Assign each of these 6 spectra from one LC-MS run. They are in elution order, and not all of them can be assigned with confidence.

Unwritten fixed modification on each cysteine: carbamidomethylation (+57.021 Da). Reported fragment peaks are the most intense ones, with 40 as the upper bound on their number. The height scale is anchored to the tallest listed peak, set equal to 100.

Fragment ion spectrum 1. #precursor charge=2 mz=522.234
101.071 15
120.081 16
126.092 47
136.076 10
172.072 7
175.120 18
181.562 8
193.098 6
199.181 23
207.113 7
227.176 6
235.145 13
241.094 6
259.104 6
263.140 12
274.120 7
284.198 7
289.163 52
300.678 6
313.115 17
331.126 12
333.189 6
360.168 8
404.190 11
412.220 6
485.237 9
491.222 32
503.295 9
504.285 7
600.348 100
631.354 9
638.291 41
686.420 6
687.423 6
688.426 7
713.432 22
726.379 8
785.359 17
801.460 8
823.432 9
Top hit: GGGSFFSN[Deamidated]NR
Confidence in the match: 0.95
Elemental formula: C44H62N14O16
From protein: ATP-dependent RNA helicase DED1 (DED1, P06634)
Taxon: Saccharomyces cerevisiae
Residues the ladder does not order: none
Labelled peaks: 120.081 -> Imm-F, 172.072 -> b3, 175.120 -> y1, 241.094 -> b4-H2O, 259.104 -> b4, 289.163 -> y2, 404.190 -> y3, 491.222 -> y4, 638.291 -> y5, 785.359 -> y6

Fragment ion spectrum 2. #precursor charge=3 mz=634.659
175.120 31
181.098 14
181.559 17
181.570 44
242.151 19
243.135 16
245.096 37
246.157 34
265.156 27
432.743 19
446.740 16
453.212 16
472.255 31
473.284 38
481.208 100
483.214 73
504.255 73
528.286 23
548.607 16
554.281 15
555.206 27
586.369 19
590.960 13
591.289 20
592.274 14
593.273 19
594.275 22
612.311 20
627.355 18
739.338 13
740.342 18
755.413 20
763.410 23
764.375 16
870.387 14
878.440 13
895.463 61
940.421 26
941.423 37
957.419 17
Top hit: PM[Oxidation]IK[Acetyl]VQHDPSVHTNQL
Confidence in the match: 0.90
Elemental formula: C82H132N24O26S
From protein: NAD-dependent malic enzyme, mitochondrial (MAE1, P36013)
Taxon: Saccharomyces cerevisiae
Residues the ladder does not order: P1-M2, I3-K4, P9-V11, H12-L16
Labelled peaks: 181.098 -> b2-CH4SO, 242.151 -> y2-H2O, 243.135 -> y2-NH3, 245.096 -> b2, 446.740 -> b7(2+), 504.255 -> b8(2+), 528.286 -> b4, 612.311 -> y5, 627.355 -> b5, 755.413 -> b6, 764.375 -> y13-NH3(2+), 878.440 -> y8-NH3, 895.463 -> y8

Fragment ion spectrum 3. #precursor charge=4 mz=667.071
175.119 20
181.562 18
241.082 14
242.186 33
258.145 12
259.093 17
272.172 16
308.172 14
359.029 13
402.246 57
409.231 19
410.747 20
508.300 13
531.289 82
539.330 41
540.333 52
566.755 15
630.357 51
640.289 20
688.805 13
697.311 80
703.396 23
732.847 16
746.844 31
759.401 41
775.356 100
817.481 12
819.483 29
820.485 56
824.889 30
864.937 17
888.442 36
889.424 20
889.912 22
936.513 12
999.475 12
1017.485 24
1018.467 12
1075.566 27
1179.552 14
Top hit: K[Acetyl]HNEIDHSEFNVGVEEEVEGK[Acetyl]R
Confidence in the match: 0.90
Elemental formula: C113H173N33O42
From protein: rRNA-processing protein EBP2 (EBP2, P36049)
Taxon: Saccharomyces cerevisiae
Residues the ladder does not order: K1-H2, N3-E9, G20-K21
Labelled peaks: 175.119 -> y1, 241.082 -> int. EE-H2O, 259.093 -> int. EE, 308.172 -> b2, 402.246 -> y3, 531.289 -> y4, 566.755 -> b9(2+), 630.357 -> y5, 640.289 -> b10(2+), 697.311 -> b11(2+), 746.844 -> b12(2+), 759.401 -> y6, 775.356 -> b13(2+), 824.889 -> b14(2+), 888.442 -> y7, 999.475 -> y8-H2O, 1017.485 -> y8, 1179.552 -> y20(2+)

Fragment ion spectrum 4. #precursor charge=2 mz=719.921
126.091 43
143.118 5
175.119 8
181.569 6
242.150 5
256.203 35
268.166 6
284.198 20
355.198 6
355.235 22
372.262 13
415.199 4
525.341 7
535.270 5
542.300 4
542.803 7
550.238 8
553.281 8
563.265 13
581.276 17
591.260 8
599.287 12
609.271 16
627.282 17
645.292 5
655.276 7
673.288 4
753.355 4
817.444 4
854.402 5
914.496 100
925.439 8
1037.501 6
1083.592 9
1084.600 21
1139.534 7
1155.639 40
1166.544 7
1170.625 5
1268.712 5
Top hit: K[Acetyl]LAK[Acetyl]PVIEEATR
Confidence in the match: 0.90
Elemental formula: C64H111N17O20
From protein: Ribonuclease 3 (RNT1, Q02555)
Taxon: Saccharomyces cerevisiae
Residues the ladder does not order: K1-L2, V6-T11
Labelled peaks: 126.091 -> Imm-K(ac)-NH3, 143.118 -> a1, 175.119 -> y1, 242.150 -> int. AK[Acetyl], 256.203 -> a2, 268.166 -> int. K[Acetyl]P, 284.198 -> b2, 355.235 -> b3, 525.341 -> b4, 542.803 -> y9(2+), 817.444 -> y7, 914.496 -> y8, 1084.600 -> y9, 1155.639 -> y10

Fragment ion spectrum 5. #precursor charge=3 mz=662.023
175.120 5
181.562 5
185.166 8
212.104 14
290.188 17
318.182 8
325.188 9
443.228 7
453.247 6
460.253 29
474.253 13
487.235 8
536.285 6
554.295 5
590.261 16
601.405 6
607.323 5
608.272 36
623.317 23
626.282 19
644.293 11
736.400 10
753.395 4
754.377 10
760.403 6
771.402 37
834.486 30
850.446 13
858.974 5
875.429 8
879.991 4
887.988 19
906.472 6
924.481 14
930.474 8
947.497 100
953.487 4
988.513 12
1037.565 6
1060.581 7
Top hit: K[Acetyl]GGPATAEK[Acetyl]LPNIYPSTR
Confidence in the match: 0.65
Other candidates: other (0.35)
Labelled peaks: 175.120 -> y1, 212.104 -> int. PN, 325.188 -> int. LPN, 443.228 -> y4-NH3, 453.247 -> b5, 460.253 -> y4, 474.253 -> y8(2+), 536.285 -> b6-H2O, 554.295 -> b6, 607.323 -> b7-H2O, 623.317 -> y5, 736.400 -> y6, 754.377 -> b8, 850.446 -> y7, 906.472 -> b9-H2O, 924.481 -> b9, 930.474 -> y8-NH3, 947.497 -> y8, 1037.565 -> b10, 1060.581 -> y9

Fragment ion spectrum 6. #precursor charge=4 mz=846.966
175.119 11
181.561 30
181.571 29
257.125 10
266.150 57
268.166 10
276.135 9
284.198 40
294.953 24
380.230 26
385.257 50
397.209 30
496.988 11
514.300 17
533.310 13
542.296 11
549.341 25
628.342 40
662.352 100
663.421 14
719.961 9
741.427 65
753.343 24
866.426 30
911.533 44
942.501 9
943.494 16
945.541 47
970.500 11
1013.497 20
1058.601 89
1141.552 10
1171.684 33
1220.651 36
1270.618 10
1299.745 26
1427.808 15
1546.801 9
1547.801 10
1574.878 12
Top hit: LK[Acetyl]PPAPK[Acetyl]EPPNLSEDLFQQLFK[Acetyl]LNEPLR
Confidence in the match: 0.85
Other candidates: other (0.15)
Elemental formula: C157H246N38O45
From protein: Chromatin structure-remodeling complex subunit RSC9 (RSC9, Q03124)
Taxon: Saccharomyces cerevisiae
Residues the ladder does not order: L1-K2, P3-A5, P6-E8, P9-L16, P26-L27
Labelled peaks: 175.119 -> y1, 257.125 -> int. QQ, 266.150 -> int. PPA, 268.166 -> int. K[Acetyl]P, 276.135 -> int. FQ, 284.198 -> b2, 385.257 -> y3, 397.209 -> int. PK[Acetyl]E, 514.300 -> y4, 533.310 -> int. PPAPK[Acetyl], 549.341 -> b5, 628.342 -> y5, 662.352 -> int. PPAPK[Acetyl]E, 741.427 -> y6, 911.533 -> y7, 945.541 -> b8, 1058.601 -> y8, 1171.684 -> y9, 1220.651 -> y20(2+), 1299.745 -> y10, 1427.808 -> y11, 1574.878 -> y12

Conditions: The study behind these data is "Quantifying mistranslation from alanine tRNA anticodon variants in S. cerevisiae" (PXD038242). Taxon: Saccharomyces cerevisiae. Peptides were generated by digestion with trypsin. Instrument and fragmentation method: Orbitrap Eclipse, HCD.